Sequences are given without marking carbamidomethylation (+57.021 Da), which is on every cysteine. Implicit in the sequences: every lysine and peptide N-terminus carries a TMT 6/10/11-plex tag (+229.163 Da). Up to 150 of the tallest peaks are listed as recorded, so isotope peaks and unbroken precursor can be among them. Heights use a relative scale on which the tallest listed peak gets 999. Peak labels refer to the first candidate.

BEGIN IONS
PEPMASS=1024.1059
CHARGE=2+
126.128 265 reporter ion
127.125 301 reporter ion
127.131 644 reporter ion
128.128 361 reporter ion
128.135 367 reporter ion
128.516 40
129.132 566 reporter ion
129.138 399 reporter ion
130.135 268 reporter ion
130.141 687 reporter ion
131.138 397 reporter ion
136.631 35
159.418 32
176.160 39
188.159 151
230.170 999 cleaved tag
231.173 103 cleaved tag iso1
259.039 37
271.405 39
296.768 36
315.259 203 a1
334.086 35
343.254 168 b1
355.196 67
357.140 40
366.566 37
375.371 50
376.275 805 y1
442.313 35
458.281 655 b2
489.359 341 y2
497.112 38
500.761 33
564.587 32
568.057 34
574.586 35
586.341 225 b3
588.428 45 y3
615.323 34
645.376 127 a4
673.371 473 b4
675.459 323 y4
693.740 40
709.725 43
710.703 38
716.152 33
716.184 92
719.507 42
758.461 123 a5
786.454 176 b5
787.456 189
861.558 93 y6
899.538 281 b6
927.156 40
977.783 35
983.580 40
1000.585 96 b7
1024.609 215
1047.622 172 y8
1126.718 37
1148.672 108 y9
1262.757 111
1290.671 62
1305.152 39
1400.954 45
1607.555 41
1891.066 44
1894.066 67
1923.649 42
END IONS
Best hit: IDQSILTGESVSVIK, very strong
Formula: C85[13C]8H161N19[15N]2O29; Bond coverage: 12 of 14; Precursor neutral mass: 2046.197 Da; Order taken from the database: G8-E9, S10-V11

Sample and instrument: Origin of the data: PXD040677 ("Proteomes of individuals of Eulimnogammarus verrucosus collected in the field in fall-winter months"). Sample conditions: organism: Eulimnogammarus verrucosus; material: whole body; setting: lake littoral, field collected. Digestion: trypsin. Run on Q Exactive HF. Fragment m/z values are singly charged equivalents where a charge could be assigned, and as recorded otherwise.